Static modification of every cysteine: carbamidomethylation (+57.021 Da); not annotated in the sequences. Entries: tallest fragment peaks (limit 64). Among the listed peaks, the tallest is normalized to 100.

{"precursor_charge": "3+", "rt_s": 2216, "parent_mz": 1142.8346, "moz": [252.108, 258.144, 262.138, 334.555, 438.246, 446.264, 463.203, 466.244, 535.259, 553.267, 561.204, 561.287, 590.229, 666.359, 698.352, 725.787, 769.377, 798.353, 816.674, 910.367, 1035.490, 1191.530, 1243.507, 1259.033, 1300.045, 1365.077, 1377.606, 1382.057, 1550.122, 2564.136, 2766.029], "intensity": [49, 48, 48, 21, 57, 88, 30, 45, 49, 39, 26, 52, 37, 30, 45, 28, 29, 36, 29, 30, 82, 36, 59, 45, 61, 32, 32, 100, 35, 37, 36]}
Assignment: LTNHSLYLYGHCAEGDCREDEHAHDAVEK
Confidence: 90%
Runners-up: -
Molecular formula: C143H212N44O51S2 | Error: +0.9 ppm | Explained intensity: 50% | Bonds covered: 9 of 28 | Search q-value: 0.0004 | Neutral mass: 3425.482 Da | Order taken from the database: L1-H4, Y7-D16, C17-D20, E21-H22, A26-K29
Fragment matches: 252.108 (NH internal); 258.144 (y2-H2O); 438.246 (a4); 446.264 (y4); 466.244 (b4); 535.259 (b5-H2O); 553.267 (b5); 561.287 (y5); 666.359 (b6); 698.352 (y6); 769.377 (y7); 798.353 (y13++); 1035.490 (y9); 1365.077 (b23++)

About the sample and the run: Proteins were digested with trypsin.